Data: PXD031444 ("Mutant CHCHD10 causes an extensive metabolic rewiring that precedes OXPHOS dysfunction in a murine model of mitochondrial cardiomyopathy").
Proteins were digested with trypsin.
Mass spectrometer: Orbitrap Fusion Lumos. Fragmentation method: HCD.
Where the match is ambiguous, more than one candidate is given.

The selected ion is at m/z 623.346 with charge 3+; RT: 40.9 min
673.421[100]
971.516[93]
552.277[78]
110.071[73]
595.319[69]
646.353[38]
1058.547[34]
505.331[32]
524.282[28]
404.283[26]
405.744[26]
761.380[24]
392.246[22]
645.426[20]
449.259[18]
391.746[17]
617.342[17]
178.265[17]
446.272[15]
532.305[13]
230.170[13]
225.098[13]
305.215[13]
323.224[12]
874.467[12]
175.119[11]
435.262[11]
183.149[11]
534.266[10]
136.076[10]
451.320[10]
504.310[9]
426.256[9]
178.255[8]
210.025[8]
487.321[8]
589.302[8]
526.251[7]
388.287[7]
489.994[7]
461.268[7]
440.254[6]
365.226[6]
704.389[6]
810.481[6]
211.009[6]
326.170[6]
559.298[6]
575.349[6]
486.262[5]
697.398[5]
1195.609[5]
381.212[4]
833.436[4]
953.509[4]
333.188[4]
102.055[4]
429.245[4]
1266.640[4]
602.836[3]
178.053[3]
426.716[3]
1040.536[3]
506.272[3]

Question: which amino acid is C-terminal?
Arginine (R).

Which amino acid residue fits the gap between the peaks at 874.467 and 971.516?
Subtraction gives 97.049, which matches the residue mass of proline (P) (97.053).

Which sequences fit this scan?
- (tmtpro)-VTPAHSPIDAEIGTR | 99%

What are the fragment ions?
[(102.055, "imm E"), (110.071, "imm H"), (175.119, "y1"), (225.098, "internal-HS"), (305.215, "whole tag"), (326.170, "internal-PID"), (333.188, "y3"), (404.283, "b1"), (405.744, "b5++"), (429.245, "y4-NH3"), (440.254, "b6-H2O++"), (446.272, "y4"), (449.259, "b6++"), (486.262, "y9++"), (487.321, "b2-H2O"), (505.331, "b2"), (526.251, "internal-PIDAE"), (589.302, "y11-H2O++"), (602.836, "b9-H2O++"), (617.342, "precursor-H2O+++"), (645.426, "a4"), (646.353, "y6"), (673.421, "b4"), (761.380, "y7"), (810.481, "b5"), (874.467, "y8"), (953.509, "y9-H2O"), (971.516, "y9"), (1040.536, "y10-H2O"), (1058.547, "y10"), (1195.609, "y11"), (1266.640, "y12")]

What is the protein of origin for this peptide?
Valine--tRNA ligase, mitochondrial (Vars2, Q3U2A8), residues 393 to 407.

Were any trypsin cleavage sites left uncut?
None present.